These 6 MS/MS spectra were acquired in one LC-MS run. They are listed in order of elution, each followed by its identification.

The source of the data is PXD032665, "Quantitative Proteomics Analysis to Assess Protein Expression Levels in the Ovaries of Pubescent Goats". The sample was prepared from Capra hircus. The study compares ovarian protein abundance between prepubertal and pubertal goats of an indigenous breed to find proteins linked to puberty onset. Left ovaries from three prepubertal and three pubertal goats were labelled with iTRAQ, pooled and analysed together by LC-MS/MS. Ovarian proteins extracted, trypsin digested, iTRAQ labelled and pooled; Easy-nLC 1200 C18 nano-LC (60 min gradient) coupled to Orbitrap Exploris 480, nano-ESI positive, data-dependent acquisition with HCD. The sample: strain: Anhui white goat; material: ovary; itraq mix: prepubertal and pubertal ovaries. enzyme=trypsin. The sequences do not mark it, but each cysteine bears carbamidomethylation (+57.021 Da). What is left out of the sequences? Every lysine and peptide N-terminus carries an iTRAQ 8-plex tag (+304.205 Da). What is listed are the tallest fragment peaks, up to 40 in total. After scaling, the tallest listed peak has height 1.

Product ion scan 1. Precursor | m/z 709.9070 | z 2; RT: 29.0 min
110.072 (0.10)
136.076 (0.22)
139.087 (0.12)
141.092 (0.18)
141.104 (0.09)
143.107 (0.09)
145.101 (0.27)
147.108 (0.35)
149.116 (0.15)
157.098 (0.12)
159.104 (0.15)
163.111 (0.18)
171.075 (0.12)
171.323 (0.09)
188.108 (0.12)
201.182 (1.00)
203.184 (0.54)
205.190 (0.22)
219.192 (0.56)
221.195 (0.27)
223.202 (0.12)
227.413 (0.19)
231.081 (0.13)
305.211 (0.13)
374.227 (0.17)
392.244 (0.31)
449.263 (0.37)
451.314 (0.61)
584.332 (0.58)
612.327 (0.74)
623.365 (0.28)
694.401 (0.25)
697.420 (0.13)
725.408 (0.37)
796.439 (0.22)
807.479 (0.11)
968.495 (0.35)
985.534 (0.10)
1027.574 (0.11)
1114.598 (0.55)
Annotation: y1 = 451.314 | y3 = 623.365 | y4 = 694.401 | y5 = 807.479 | y7 = 1027.574 | b1 = 392.244 | b2 = 449.263 | b3 = 612.327 | b4 = 725.408 | b5 = 796.439 | b7 = 968.495 | a3 = 584.332 | a4 = 697.420 | immonium Y = 136.076 | tag ion = 305.211
Peptide: SGYLAGDK
Estimated confidence: very high
Theoretical neutral mass: 1417.8027 Da | Explained intensity: 44% | Protein: Moesin (MSN, A0A452EEE2) | Location: 233-240

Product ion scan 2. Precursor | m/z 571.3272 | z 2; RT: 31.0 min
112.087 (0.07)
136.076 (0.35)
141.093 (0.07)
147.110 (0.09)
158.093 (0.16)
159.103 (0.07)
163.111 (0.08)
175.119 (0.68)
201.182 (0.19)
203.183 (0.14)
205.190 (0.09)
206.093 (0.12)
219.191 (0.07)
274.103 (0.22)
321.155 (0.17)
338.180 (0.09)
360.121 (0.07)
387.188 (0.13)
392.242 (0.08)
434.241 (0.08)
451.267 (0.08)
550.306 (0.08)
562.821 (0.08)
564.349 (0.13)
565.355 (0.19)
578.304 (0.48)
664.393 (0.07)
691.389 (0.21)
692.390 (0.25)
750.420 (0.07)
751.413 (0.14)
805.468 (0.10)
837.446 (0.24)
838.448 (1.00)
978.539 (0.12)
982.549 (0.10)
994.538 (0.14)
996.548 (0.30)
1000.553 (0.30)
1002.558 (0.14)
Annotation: y1 = 175.119 | y2 = 338.180 | y3 = 451.267 | y4 = 564.349 | y6 = 750.420 | b1 = 392.242 | b3 = 578.304 | b4 = 691.389 | y1-NH3 = 158.093 | y2-NH3 = 321.155 | y3-NH3 = 434.241 | a3 = 550.306 | prec-NH3++ = 562.821 | immonium R-NH3 = 112.087 | immonium Y = 136.076
Peptide: SGEILYR
Estimated confidence: very high
Theoretical neutral mass: 1140.6446 Da | Explained intensity: 39%

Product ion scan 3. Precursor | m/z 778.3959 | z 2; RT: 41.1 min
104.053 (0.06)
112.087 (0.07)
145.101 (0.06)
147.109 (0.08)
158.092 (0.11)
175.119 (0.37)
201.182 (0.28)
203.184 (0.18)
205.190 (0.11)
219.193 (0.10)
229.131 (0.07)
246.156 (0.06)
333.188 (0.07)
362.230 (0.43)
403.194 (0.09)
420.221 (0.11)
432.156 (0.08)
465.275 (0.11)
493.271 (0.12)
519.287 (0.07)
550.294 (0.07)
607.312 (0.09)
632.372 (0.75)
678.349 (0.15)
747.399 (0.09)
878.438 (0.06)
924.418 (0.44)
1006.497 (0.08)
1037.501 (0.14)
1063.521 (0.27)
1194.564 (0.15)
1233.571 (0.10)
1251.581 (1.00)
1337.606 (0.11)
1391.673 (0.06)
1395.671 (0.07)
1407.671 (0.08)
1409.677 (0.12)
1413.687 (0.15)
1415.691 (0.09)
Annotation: y1 = 175.119 | y2 = 246.156 | y3 = 333.188 | y4 = 420.221 | y5 = 519.287 | y6 = 632.372 | y7 = 747.399 | y8 = 878.438 | y10 = 1006.497 | y11 = 1063.521 | y12 = 1194.564 | b1 = 362.230 | b2 = 493.271 | b3 = 550.294 | b4 = 607.312 | b5 = 678.349 | b7 = 924.418 | b8 = 1037.501 | y1-NH3 = 158.092 | y2-NH3 = 229.131 | y4-NH3 = 403.194 | a2 = 465.275 | immonium M = 104.053 | immonium R-NH3 = 112.087
Peptide: GMGGAMDLVSSAR
Estimated confidence: very high
Theoretical neutral mass: 1554.7801 Da | Explained intensity: 60%

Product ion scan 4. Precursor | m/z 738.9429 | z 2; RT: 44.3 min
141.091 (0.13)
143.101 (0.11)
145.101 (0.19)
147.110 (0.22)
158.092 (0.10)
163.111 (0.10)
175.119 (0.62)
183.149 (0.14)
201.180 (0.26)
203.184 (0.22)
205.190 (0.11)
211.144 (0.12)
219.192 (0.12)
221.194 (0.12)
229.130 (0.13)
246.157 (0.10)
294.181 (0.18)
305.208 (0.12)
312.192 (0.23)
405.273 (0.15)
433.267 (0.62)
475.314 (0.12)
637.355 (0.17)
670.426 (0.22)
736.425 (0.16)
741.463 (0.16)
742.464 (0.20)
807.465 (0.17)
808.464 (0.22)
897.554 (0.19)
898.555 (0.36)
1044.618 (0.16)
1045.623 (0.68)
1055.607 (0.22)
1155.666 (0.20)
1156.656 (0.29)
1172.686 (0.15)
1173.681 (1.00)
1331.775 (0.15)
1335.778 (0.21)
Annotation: y1 = 175.119 | y2 = 246.157 | y6 = 670.426 | y7 = 741.463 | y9 = 897.554 | y10 = 1044.618 | b1 = 433.267 | b3 = 637.355 | b4 = 736.425 | b5 = 807.465 | y1-NH3 = 158.092 | y2-NH3 = 229.130 | a1 = 405.273 | int. PIT-H2O = 294.181 | int. PIT = 312.192
Peptide: QFGVAPITIAR
Estimated confidence: very high
Theoretical neutral mass: 1475.8767 Da | Explained intensity: 37% | Protein: Collagen alpha-3(VI) chain (COL6A3, A0A452F573) | Location: 1360-1370

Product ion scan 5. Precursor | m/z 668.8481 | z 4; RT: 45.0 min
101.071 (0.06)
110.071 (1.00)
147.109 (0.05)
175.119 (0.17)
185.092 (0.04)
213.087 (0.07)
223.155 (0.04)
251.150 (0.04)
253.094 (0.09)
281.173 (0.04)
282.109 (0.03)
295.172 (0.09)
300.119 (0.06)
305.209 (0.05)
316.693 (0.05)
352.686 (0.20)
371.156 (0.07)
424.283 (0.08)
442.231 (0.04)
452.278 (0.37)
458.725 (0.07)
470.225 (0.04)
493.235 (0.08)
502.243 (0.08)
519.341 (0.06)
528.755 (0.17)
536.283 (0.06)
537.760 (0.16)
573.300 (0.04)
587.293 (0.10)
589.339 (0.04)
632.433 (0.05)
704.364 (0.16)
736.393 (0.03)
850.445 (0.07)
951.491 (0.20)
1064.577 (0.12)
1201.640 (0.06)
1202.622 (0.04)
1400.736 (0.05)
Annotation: y1 = 175.119 | y4 = 536.283 | y6 = 736.393 | y7 = 850.445 | y8 = 951.491 | y9 = 1064.577 | y10 = 1201.640 | y12 = 1400.736 | b1 = 452.278 | b2 = 589.339 | b2++ = 295.172 | b3 = 704.364 | b3++ = 352.686 | b5++ = 458.725 | b6++ = 502.243 | b7++ = 537.760 | b8++ = 587.293 | b6-H2O++ = 493.235 | b7-H2O++ = 528.755 | a1 = 424.283 | int. DP-CO = 185.092 | int. DP = 213.087 | int. HL-CO = 223.155 | int. HL = 251.150 | int. HD = 253.094 | int. PDS-H2O = 282.109 | int. PDS = 300.119 | int. PDSA = 371.156 | int. PDSAV = 470.225 | immonium Q = 101.071 | immonium H = 110.071
Peptide: FHDPDSAVVAQHLTNTVFVDR
Estimated confidence: very high
Theoretical neutral mass: 2671.3661 Da | Explained intensity: 90% | Protein: Serine and arginine rich splicing factor 11 (SRSF11, A0A8C2QU84) | Location: 82-102

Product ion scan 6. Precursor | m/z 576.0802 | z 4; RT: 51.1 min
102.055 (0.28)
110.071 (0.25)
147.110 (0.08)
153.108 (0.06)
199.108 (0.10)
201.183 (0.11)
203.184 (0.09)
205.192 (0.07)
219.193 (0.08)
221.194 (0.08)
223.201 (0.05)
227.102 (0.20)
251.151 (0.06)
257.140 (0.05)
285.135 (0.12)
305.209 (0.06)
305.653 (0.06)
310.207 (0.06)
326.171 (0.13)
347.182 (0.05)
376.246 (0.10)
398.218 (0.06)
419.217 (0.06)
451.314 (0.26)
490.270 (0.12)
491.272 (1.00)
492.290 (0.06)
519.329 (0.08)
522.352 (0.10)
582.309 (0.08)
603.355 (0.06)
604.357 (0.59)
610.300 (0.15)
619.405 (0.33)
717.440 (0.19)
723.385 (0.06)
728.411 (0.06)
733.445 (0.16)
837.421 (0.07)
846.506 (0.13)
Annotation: y1 = 451.314 | y2 = 522.352 | y3 = 619.405 | y3++ = 310.207 | y4 = 733.445 | y10++ = 728.411 | b1 = 376.246 | b2 = 491.272 | b3 = 604.357 | b4 = 717.440 | int. EP-CO = 199.108 | int. EP = 227.102 | int. HL = 251.151 | int. FH-CO = 257.140 | int. FH = 285.135 | int. PEV = 326.171 | int. FHL = 398.218 | immonium E = 102.055 | immonium H = 110.071 | tag ion = 305.209
Peptide: ADLLEPEVFHLNPAK
Estimated confidence: very high
Theoretical neutral mass: 2300.2990 Da | Explained intensity: 72% | Protein: Carnitine O-palmitoyltransferase 2, mitochondrial (CPT2, A0A452EJ15) | Location: 168-182